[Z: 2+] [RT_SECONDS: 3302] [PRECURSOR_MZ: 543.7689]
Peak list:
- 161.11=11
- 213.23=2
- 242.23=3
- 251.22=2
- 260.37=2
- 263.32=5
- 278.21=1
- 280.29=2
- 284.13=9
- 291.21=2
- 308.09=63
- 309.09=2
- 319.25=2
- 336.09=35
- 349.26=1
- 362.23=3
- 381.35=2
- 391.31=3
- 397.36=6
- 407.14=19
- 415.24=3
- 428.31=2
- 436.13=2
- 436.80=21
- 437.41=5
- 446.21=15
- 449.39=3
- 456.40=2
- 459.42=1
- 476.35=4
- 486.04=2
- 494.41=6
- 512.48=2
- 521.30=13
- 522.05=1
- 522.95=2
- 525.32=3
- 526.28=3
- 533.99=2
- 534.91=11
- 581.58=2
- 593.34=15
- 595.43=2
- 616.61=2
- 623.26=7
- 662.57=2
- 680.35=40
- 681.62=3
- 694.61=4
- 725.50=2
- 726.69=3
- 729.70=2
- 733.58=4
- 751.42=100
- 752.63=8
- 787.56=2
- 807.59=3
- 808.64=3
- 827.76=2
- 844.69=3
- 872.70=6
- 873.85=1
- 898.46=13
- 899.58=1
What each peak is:
161.11	a1
308.09	a2
336.09	b2
407.14	b3
446.21	y4
534.91	p-H2O++
593.34	y5
623.26	b5-H2O
680.35	y6
751.42	y7
898.46	y8
899.58	y8 M+1
Best match: (cam)-MFASFPTTK
Assignment confidence: 0.80
Also possible: M(cam)FASFPTTK, 0.10
Measured neutral mass: 1085.523 Da

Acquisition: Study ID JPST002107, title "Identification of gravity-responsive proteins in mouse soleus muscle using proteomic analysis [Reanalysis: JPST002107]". In terms of species, the sample is from Mus musculus. Proteins were cut into peptides with trypsin. Mass spectrometer LTQ Orbitrap Elite, fragmentation CID. Fragment m/z values are accurate only to about 0.5.